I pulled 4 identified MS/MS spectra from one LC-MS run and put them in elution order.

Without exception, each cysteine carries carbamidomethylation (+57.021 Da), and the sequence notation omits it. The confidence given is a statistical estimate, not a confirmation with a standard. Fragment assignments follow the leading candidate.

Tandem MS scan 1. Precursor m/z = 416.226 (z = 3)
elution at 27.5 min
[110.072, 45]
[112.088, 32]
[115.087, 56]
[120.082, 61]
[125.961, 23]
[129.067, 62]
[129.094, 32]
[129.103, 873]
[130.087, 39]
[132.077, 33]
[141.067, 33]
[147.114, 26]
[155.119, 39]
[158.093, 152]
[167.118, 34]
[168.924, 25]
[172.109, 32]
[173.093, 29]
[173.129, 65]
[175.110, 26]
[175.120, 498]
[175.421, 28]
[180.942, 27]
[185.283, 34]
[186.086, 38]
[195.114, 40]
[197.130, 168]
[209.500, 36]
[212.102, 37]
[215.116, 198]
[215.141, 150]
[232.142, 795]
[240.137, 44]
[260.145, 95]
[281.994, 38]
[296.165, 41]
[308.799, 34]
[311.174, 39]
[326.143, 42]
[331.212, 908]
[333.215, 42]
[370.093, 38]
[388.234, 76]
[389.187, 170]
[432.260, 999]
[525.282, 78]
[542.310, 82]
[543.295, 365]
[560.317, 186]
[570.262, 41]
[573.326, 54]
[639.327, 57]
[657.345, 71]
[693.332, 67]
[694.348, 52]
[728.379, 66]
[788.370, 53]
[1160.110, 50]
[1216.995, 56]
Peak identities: 175.120 y1+; 232.142 y2+; 331.212 y3+; 432.260 y4+; 560.317 y5+; 260.145 b2+; 389.187 b3+; 158.093 y1-NH3+; 215.116 y2-NH3+; 542.310 y5-H2O+; 543.295 y5-NH3+; 728.379 y7-NH3+; 112.088 imm(R-NH3)
First choice: MKQ[+0.9840]LANQTVGR (prob. 0.95)
Theoretical neutral mass: 1245.6500 Da | Protein match: Rho GTPase-activating protein 17 (ARHGAP17, Q68EM7) | Protein's organism: Homo sapiens

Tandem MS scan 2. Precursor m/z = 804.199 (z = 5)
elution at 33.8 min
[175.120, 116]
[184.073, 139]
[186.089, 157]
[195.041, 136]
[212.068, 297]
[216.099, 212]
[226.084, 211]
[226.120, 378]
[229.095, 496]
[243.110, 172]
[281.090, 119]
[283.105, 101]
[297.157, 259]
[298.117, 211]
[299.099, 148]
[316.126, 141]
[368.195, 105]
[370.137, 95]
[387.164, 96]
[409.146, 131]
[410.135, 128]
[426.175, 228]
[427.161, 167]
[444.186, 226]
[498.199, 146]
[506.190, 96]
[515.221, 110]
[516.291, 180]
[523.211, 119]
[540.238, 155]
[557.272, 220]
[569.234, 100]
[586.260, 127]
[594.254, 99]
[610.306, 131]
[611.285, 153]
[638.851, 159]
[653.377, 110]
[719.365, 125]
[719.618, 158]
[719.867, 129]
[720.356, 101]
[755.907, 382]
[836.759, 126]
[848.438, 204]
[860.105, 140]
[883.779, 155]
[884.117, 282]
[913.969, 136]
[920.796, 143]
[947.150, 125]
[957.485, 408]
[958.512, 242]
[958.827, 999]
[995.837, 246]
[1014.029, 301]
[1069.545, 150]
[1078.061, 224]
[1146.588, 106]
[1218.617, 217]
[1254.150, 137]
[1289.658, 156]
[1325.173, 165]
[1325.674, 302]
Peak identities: 175.120 y1+; 638.851 y12++; 755.907 y14++; 913.969 y17++; 957.485 y18++; 1014.029 y19++; 1078.061 y20++; 1146.588 y21++; 1218.617 y23++; 1289.658 y25++; 860.105 y25+++; 1325.173 y26++; 883.779 y26+++; 958.827 y28+++; 229.095 b2+; 316.126 b3+; 444.186 b4+; 557.272 b5+; 1069.545 y20-NH3++; 212.068 b2-NH3+; 298.117 b3-H2O+; 299.099 b3-NH3+; 426.175 b4-H2O+; 427.161 b4-NH3+; 611.285 b6-NH3+; 186.089 int GQ; 216.099 int SQ; 226.120 int QP; 243.110 int QN; 297.157 int PQA; 368.195 int PQAA; 387.164 int SGQN; 884.117 y26+++ isotope; 1325.674 y26++ isotope
First choice: NNSQIASGQNQPQAAAGSHQLSMGQPHNAAGPSPHTLRR as its M+1 isotope (prob. 0.90)
Theoretical neutral mass: 4014.9328 Da | Protein match: Rho GTPase-activating protein 17 (ARHGAP17, Q68EM7) | Protein's organism: Homo sapiens

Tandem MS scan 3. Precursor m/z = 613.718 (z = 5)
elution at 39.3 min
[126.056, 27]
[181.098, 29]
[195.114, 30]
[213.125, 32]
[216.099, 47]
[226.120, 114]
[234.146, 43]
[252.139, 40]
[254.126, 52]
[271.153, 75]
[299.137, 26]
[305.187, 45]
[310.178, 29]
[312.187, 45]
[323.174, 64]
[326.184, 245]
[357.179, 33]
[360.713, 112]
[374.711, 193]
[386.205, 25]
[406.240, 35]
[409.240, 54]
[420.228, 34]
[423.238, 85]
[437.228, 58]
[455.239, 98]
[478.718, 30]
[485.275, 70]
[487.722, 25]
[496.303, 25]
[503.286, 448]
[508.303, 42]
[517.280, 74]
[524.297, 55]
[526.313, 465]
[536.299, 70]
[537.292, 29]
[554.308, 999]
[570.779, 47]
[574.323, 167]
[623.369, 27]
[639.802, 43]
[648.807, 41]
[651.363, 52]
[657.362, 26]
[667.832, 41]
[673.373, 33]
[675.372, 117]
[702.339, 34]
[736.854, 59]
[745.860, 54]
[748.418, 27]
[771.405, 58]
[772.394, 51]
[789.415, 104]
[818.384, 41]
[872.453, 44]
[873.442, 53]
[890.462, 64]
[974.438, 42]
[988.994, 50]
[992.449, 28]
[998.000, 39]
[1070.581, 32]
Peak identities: 234.146 y2+; 305.187 y3+; 503.286 y5+; 574.323 y6+; 675.372 y7+; 789.415 y8+; 890.462 y9+; 998.000 y21++; 271.153 b2+; 455.239 b4+; 554.308 b5+; 651.363 b6+; 326.184 b6++; 748.418 b7+; 374.711 b7++; 423.238 b8++; 1070.581 b10+; 485.275 y5-H2O+; 657.362 y7-H2O+; 771.405 y8-H2O+; 772.394 y8-NH3+; 386.205 y8-H2O++; 872.453 y9-H2O+; 873.442 y9-NH3+; 702.339 y15-NH3++; 745.860 y16-NH3++; 988.994 y21-H2O++; 254.126 b2-NH3+; 437.228 b4-H2O+; 536.299 b5-H2O+; 526.313 a5+; 623.369 a6+; 195.114 int PP; 216.099 int TN; 226.120 int PQ; 323.174 int PPQ; 357.179 int PTAS; 420.228 int PPPQ; 517.280 int PPPPQ
First choice: NRPSVPPPPQPPGVHSAGDSSLTNTAPTASK (prob. 0.90)
Theoretical neutral mass: 3063.5374 Da | Protein match: Rho GTPase-activating protein 17 (ARHGAP17, Q68EM7) | Protein's organism: Homo sapiens

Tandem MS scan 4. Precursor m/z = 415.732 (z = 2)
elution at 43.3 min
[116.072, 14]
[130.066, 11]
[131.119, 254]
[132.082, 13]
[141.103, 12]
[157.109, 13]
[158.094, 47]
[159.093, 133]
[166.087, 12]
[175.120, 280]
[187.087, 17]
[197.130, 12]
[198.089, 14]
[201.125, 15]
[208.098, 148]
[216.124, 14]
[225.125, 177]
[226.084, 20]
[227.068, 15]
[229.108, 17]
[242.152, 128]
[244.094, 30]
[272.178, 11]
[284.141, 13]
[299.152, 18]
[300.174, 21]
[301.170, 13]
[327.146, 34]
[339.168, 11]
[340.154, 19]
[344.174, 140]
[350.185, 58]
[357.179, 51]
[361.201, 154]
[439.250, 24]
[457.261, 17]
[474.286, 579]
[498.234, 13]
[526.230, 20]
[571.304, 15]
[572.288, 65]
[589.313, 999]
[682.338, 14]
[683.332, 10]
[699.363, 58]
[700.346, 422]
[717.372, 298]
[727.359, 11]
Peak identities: 175.120 y1+; 361.201 y2+; 474.286 y3+; 589.313 y4+; 717.372 y5+; 242.152 b2+; 357.179 b3+; 157.109 y1-H2O+; 158.094 y1-NH3+; 344.174 y2-NH3+; 457.261 y3-NH3+; 571.304 y4-H2O+; 572.288 y4-NH3+; 699.363 y5-H2O+; 700.346 y5-NH3+; 350.185 y5-H2O++; 225.125 b2-NH3+; 339.168 b3-H2O+; 340.154 b3-NH3+; 244.094 int QD; 272.178 int LW-CO; 300.174 int LW; 159.093 imm(W)
First choice: LQDLWR (prob. 0.99)
Theoretical neutral mass: 829.4446 Da | Protein match: Rho GTPase-activating protein 17 (ARHGAP17, Q68EM7) | Protein's organism: Homo sapiens

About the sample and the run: Source species: Homo sapiens. For digestion, trypsin was used. Note that fragmentation was by HCD.